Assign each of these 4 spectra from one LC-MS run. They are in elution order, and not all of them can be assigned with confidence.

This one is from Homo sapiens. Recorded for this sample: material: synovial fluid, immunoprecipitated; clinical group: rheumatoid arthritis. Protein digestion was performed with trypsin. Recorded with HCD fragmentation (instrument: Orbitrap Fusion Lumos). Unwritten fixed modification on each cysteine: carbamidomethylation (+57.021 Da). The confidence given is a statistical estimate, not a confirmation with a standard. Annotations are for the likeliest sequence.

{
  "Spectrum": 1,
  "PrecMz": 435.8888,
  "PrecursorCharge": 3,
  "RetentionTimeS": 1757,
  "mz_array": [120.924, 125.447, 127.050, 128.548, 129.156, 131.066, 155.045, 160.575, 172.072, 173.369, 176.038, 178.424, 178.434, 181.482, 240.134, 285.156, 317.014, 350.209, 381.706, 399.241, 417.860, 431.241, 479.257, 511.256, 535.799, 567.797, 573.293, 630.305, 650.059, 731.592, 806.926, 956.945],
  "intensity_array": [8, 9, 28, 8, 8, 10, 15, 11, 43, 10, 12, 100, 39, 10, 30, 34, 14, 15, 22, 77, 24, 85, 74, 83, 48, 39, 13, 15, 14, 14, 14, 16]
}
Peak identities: 381.706 is y6(2+), 431.241 is y7(2+) +V, 511.256 is y8(2+) +C, 567.797 is y9(2+) +L, 172.072 is b2 +GN, 285.156 is b3 +L, 399.241 is y7-CH4SO(2+), 479.257 is y8-CH4SO(2+), 535.799 is y9-CH4SO(2+), 155.045 is b2-NH3
Candidates, best first:
- GNLCVNLM(ox)RGR, fairly high, 90%
PTMs: oxidation on M8 | Molecular formula: C51H92N20O16S2 | Theoretical neutral mass: 1304.6442 Da | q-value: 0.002 | Species: Homo sapiens

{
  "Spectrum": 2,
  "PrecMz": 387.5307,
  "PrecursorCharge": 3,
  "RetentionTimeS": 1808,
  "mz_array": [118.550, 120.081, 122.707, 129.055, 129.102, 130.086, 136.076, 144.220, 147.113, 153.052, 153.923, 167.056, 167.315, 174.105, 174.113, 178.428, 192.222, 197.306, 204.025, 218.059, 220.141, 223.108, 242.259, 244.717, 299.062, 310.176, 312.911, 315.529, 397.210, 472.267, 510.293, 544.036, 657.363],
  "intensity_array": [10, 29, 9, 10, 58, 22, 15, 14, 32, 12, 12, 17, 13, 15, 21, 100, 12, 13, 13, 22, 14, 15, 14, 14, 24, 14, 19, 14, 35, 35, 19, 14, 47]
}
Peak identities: 147.113 is y1 +K, 310.176 is y2 +Y, 397.210 is y3 +S, 510.293 is y4 +L, 657.363 is y5 +F, 472.267 is y8(2+) +GTK, 218.059 is b2 +GC, 129.102 is y1-H2O, 130.086 is y1-NH3, 120.081 is F immonium, 136.076 is Y immonium
Candidates, best first:
- GCGTKFLSYK, high, 99%
PTMs: only the fixed ones | Molecular formula: C52H81N13O15S | Theoretical neutral mass: 1159.5696 Da | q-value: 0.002 | Species: Homo sapiens

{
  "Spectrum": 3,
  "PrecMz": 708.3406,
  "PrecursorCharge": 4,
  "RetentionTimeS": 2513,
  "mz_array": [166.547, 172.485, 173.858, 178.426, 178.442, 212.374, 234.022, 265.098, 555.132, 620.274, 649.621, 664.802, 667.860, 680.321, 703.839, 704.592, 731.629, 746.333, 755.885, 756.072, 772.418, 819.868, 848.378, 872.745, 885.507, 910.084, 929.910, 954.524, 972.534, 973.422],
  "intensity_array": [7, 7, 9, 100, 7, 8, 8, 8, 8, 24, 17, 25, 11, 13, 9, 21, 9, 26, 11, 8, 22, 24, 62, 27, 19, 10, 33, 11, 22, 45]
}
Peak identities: 664.802 is y13(2+), 746.333 is y14(2+) +Y, 819.868 is y15(2+) +F, 848.378 is y16(2+) +G, 929.910 is y17(2+) +Y, 620.274 is y17(3+), 973.422 is y18(2+) +S, 872.745 is y25(3+), 772.418 is b8, 885.507 is b9 +L, 972.534 is b10 +S, 954.524 is b10-H2O, 703.839 is precursor-H2O(4+)
Candidates, best first:
- LTTGKEAALSYGFYGCHCGVGGRGSPK, fairly high, 90%
PTMs: only the fixed ones | Molecular formula: C122H188N36O38S2 | Theoretical neutral mass: 2829.3327 Da | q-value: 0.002 | Species: Homo sapiens

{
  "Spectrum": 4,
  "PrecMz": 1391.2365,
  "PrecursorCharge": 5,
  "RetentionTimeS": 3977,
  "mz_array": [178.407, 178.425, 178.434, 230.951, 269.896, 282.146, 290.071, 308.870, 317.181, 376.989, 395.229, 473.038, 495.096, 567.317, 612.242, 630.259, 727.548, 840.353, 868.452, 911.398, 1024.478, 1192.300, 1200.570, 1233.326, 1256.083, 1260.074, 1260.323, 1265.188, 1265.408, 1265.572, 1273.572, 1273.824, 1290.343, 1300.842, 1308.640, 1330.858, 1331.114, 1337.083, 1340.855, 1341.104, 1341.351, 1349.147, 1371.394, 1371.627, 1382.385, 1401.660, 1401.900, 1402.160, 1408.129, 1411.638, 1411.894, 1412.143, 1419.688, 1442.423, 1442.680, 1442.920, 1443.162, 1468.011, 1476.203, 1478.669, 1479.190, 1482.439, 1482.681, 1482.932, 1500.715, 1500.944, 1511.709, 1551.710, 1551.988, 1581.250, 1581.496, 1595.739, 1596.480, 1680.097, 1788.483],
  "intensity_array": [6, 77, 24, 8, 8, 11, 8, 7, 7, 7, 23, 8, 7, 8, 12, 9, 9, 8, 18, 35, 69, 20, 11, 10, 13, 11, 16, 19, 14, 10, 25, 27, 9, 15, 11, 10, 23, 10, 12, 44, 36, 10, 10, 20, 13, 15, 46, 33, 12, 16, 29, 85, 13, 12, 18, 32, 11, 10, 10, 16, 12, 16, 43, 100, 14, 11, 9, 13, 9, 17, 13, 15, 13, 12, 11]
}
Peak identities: -
Candidates, best first: unknown